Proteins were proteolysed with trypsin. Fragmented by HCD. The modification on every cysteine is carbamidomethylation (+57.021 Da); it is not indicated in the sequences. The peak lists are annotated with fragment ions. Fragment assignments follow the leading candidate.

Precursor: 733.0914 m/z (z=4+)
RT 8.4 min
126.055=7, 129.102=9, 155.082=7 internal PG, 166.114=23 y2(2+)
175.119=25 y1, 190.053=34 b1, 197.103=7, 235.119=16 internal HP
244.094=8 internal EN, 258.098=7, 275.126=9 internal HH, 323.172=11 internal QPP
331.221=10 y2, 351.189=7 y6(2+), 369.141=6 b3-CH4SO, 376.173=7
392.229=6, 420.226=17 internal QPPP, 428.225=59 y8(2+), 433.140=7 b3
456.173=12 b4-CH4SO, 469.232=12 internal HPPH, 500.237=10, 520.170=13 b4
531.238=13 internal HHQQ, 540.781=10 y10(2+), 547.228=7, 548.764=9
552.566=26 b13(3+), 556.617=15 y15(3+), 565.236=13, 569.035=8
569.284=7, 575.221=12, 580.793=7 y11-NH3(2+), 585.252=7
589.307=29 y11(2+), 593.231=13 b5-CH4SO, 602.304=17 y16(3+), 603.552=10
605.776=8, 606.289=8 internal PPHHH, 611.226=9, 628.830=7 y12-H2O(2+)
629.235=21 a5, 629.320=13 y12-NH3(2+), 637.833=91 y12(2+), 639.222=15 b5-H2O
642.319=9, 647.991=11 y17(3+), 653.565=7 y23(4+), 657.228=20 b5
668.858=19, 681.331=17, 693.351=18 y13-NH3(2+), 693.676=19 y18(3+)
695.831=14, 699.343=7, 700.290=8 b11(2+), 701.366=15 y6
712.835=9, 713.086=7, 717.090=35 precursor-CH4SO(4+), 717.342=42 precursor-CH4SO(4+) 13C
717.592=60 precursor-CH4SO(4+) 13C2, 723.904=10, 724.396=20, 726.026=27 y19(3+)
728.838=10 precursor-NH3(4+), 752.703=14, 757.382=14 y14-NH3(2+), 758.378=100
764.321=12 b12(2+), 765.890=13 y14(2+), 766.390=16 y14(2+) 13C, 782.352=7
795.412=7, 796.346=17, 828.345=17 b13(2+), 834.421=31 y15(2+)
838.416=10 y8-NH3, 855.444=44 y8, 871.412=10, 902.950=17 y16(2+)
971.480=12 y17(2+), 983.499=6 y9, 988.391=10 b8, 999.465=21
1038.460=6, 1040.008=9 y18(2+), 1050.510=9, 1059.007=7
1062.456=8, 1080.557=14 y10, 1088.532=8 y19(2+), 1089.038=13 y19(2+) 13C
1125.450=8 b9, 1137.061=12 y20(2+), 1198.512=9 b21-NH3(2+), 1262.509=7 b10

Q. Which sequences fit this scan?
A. [Acetyl]-M[Oxidation]ENSHPPHHHHQQPPPQPGPSGERR, 99%